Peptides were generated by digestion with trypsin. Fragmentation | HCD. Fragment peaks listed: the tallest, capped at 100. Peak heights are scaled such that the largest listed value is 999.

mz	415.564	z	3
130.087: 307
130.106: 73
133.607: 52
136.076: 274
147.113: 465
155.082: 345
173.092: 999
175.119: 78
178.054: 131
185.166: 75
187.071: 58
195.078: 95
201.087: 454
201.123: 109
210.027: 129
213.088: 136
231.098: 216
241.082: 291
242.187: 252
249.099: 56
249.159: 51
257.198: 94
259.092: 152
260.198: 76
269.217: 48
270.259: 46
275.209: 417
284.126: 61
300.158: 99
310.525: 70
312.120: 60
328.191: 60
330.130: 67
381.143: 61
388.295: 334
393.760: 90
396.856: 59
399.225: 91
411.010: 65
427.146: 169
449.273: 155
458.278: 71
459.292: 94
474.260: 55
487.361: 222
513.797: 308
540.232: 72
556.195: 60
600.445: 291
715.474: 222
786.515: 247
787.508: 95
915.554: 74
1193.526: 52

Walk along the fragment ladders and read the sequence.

The precursor sits at m/z 415.564 with charge 3+, so the neutral mass is 1243.670 Da.

y ladder (C-terminus first), start = water + proton (19.018):
y1 147.113: +128.095 = K
y2 275.209: +128.096 = K
y3 388.295: +113.086 = L/I
y4 487.361: +99.066 = V
y5 600.445: +113.084 = L/I
y6 715.474: +115.029 = D
y7 786.515: +71.041 = A
y8 915.554: +129.039 = E
Whole peptide (MH+) minus the last y ion: 329.12 = a stretch of undetermined residues

b series from the N-terminal end, starting value H+ (1.007):
b2 201.087: +200.080 = a mass that would fit A + E
b3 330.130: +129.043 = E

Combined: {200.080}EEADLVLKK. These steps give only the mass of each gap. Leu and Ile weigh the same, so both are written L.

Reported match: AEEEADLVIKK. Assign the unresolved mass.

The gap of 200.080 is AE, calculated 200.080.
The whole peptide comes to 1243.666 Da, against 1243.670 measured.

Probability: 0.99
Annotation: {"147.113": "y1 +K", "275.209": "y2 +K", "388.295": "y3 +I", "487.361": "y4 +V", "600.445": "y5 +L", "715.474": "y6 +D", "786.515": "y7 +A", "393.760": "y7(2+)", "915.554": "y8 +E", "458.278": "y8(2+)", "201.087": "b2 +AE", "330.130": "b3 +E", "130.087": "y1-17", "257.198": "y2-18", "449.273": "y8-18(2+)", "513.797": "y9-18(2+)", "312.120": "b3-18", "173.092": "a2", "187.071": "internal-AD", "231.098": "internal-EE-28", "241.082": "internal-EE-18", "242.187": "internal-IK", "259.092": "internal-EE", "300.158": "internal-ADL", "399.225": "internal-ADLV"}